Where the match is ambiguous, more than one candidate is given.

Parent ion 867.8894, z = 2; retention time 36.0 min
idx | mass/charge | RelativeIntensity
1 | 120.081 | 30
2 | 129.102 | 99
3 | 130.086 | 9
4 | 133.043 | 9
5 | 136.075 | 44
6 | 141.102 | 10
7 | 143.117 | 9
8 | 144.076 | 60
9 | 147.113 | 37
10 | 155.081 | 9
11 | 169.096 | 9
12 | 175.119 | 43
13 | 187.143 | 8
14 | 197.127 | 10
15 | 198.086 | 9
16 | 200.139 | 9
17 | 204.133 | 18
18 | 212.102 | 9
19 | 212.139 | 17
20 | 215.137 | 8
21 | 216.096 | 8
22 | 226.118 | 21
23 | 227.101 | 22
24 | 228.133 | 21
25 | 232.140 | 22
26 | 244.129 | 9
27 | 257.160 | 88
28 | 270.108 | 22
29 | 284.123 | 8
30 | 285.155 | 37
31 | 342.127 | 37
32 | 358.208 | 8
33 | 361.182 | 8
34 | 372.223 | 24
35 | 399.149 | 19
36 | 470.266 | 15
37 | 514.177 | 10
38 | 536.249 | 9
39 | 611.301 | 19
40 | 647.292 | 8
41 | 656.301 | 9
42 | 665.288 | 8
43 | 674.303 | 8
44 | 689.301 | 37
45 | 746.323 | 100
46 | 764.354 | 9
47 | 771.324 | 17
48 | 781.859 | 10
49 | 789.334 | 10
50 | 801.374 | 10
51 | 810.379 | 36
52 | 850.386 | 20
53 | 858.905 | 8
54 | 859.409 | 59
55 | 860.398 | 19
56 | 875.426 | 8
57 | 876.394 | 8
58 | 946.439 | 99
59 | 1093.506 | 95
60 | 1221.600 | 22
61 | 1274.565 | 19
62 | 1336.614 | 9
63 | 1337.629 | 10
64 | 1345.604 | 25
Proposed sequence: DGPEDKFSLGPC[Carbamidomethyl]AE[Carbamidomethyl]R (75%)
Peak annotations: imm F (120.081); imm C(cam) (133.043); internal-GP (155.081); y1 (175.119); internal-PE (227.101); internal-DK (244.129); b3 (270.108); internal-GPE (284.123); internal-PED (342.127); y2 (361.182); b4 (399.149); b5 (514.177); y10^2 (611.301); y5 (689.301); y6 (746.323); b7-H2O (771.324); y13^2 (781.859); b7 (789.334); y14-H2O^2 (801.374); y14^2 (810.379); y7 (859.409); y8 (946.439); y9 (1093.506); y10 (1221.600)

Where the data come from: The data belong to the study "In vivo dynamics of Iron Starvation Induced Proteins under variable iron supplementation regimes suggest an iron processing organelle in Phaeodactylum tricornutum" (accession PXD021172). The sample analysed here came from Phaeodactylum tricornutum. Sample conditions: material: cells. Digestion protease: trypsin. MS instrument: Q Exactive Plus.